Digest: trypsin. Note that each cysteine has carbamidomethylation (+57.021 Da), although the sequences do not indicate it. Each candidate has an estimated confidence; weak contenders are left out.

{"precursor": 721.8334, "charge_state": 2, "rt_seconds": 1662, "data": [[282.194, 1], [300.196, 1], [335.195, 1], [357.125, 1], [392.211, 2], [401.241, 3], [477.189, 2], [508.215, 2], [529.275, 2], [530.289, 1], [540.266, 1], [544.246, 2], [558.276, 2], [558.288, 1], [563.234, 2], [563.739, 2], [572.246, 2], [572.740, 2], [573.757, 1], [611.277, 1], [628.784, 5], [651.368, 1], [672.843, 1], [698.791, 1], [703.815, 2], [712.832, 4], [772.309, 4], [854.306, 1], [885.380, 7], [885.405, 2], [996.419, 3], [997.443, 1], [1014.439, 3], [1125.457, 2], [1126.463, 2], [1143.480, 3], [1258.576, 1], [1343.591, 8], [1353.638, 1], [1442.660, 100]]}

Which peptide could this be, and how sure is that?
VSLEEIY(ph)HGSTK
Confidence: confident

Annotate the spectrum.
1442.660 [precursor] | 1343.591 [y11] | 885.380 [y7] | 628.784 [y10++] | 772.309 [y6] | 712.832 [precursor-H2O++] | 1143.480 [y9] | 1014.439 [y8] | 996.419 [y8-H2O] | 558.276 [b5] | 563.739 [y9-NH3++] | 563.234 [y9-H2O++] | 1126.463 [y9-NH3] | 572.246 [y9++] | 1125.457 [y9-H2O] | 392.211 [y4] | 529.275 [y5] | 540.266 [b5-H2O] | 672.843 [precursor-H3PO4++] | 300.196 [b3] | 335.195 [y3] | 530.289 [a5]

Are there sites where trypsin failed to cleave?
Missed sites: 0.

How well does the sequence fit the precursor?
m/z (calc) = 721.8318; error = +2.2 ppm.